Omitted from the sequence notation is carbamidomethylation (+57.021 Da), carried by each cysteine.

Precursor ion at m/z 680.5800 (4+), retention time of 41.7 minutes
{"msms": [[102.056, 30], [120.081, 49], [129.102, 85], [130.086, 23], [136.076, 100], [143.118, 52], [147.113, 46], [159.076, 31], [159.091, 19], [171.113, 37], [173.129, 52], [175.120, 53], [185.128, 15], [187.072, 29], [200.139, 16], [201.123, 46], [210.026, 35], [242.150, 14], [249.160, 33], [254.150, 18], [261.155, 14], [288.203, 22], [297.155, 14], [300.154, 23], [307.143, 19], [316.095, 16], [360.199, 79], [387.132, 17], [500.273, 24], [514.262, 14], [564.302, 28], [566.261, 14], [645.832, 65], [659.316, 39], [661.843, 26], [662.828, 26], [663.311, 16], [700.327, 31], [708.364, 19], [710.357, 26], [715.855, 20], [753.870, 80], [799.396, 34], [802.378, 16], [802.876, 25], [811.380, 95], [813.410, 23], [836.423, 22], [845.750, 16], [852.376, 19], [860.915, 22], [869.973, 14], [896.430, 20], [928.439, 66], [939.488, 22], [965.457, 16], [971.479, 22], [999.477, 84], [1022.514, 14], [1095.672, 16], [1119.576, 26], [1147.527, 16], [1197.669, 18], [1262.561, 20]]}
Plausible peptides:
1) DAIDREVEAVDSEYQLARPSDANR (very strong)
Formula: C112H179N35O44 | Calculated monoisotopic mass: 2718.2845 Da | Intensity explained: 57% | Cleavages seen: 15 of 23 | Protein match: Nardilysin (NRDC, O43847) | Location: 302-325 | Observed mass: 2718.291 Da
Marked peaks:
102.056 immonium E
136.076 immonium Y
143.118 internal AV-CO
159.076 a2
171.113 internal AV
175.120 y1
185.128 internal AI
187.072 b2
242.150 internal QL
300.154 b3
360.199 y3
500.273 y9 2+
514.262 internal IDRE
564.302 y10 2+
645.832 y11 2+
659.316 y6
700.327 b6
710.357 y12 2+
753.870 y13 2+
799.396 b7
802.378 y14-H2O 2+
802.876 y14-NH3 2+
811.380 y14 2+
852.376 b15-NH3 2+
860.915 y15 2+
896.430 y16 2+
928.439 b8
971.479 a9
999.477 b9

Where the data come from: Species sampled: Homo sapiens. Sample details: material: ejaculated spermatozoa. The peptides result from digestion with trypsin. Precursor fragmentation: HCD.